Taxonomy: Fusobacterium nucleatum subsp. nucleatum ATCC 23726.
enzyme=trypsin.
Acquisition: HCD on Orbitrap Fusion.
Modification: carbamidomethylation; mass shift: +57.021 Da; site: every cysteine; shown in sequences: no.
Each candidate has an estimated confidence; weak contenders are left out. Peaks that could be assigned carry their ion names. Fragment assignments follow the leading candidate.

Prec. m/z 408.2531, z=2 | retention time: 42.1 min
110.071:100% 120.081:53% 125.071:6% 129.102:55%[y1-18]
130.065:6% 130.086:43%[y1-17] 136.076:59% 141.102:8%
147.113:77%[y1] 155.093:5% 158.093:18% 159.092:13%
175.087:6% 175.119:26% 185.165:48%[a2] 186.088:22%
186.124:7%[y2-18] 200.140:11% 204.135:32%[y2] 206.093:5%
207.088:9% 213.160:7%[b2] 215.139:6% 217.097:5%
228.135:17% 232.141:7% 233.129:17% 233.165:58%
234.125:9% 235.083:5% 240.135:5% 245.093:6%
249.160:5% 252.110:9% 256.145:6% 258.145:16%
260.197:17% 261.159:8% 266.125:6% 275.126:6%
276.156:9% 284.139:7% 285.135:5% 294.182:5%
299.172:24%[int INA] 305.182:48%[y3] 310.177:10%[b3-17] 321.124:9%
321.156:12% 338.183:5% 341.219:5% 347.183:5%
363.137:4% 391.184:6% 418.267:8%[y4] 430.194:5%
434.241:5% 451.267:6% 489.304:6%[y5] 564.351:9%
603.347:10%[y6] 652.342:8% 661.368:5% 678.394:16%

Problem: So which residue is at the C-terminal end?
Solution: K, lysine.

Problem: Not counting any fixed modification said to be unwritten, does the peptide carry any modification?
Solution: Nope.

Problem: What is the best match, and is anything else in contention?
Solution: VINAITGK (prob. 0.99)

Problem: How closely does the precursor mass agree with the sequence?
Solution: Theoretical m/z = 408.2529, thus error = +0.5 ppm.

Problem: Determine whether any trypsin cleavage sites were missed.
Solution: No, none.